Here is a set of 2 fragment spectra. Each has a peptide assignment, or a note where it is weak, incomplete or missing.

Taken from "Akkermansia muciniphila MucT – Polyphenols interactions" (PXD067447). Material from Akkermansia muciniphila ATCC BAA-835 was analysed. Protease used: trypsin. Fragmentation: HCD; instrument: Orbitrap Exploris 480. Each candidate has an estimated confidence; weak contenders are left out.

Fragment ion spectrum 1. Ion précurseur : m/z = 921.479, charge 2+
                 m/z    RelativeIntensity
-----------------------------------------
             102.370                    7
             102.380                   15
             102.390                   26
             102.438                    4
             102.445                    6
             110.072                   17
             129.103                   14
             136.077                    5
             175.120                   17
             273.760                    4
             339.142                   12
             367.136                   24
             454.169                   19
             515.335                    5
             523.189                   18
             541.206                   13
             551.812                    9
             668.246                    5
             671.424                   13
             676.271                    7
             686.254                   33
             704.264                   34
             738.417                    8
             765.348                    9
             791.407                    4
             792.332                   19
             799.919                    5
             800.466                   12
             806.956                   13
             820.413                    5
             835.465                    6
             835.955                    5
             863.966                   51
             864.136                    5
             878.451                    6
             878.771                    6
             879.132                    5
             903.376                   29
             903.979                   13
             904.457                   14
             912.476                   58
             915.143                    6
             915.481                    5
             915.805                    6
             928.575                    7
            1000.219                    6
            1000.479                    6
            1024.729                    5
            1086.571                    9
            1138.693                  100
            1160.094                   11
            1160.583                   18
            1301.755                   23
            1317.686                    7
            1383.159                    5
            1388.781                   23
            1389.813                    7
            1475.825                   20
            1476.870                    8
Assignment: DGGHSSYPLKEGVNIIR, 99%
Monoisotopic mass: 1840.9432 Da
Matched intensity: 63%
Protein match: Putative lipoprotein (Amuc_2001, B2UP41)
Residues: 207-223
Explained peaks: {"immonium H": 110.072, "immonium Y": 136.077, "y(1)": 175.120, "a(4)": 339.142, "b(4)": 367.136, "b(5)": 454.169, "y(4)": 515.335, "b(6)-H2O": 523.189, "b(6)": 541.206, "y(6)": 671.424, "a(7)": 676.271, "b(7)-H2O": 686.254, "b(7)": 704.264, "y(13)^2": 738.417, "y(7)": 800.466, "y(14)^2": 806.956, "y(15)^2": 835.465, "y(16)^2": 863.966, "precursor-H2O^2": 912.476, "y(8)": 928.575, "y(10)": 1138.693, "y(11)": 1301.755, "y(12)": 1388.781, "y(13)": 1475.825}

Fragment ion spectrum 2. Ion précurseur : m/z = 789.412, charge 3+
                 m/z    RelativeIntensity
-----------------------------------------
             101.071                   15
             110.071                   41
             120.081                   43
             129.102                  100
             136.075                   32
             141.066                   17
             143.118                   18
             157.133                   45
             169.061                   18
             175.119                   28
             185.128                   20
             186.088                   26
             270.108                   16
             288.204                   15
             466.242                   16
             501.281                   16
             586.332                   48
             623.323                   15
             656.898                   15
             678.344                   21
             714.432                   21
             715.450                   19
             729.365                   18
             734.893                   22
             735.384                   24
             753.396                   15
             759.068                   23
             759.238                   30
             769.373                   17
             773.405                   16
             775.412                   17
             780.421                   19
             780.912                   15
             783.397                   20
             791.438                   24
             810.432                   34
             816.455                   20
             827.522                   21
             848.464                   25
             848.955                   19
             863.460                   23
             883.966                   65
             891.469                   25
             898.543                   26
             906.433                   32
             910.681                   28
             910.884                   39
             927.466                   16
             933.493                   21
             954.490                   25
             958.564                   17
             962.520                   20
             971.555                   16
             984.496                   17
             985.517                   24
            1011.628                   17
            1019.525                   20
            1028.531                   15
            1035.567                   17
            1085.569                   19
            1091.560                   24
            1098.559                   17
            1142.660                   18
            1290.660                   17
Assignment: ALDSNVFTNDFMLALKPNVTR, 50%; or ALDSNVFANEYMLALKPNVTR, 40%
More than one peptide fits the precursor and some of the fragments.
Explained peaks under the best match: {"immonium F": 120.081, "a(2)": 157.133, "y(1)": 175.119, "b(2)": 185.128, "y(5)": 586.332, "y(6)": 714.432, "b(7)-H2O": 729.365, "precursor-H2O^3": 783.397, "y(14)^2": 810.432, "y(7)": 827.522, "y(15)^2": 883.966, "y(8)": 898.543, "y(16)^2": 933.493, "y(9)": 1011.628, "y(19)^2": 1091.560, "y(10)": 1142.660}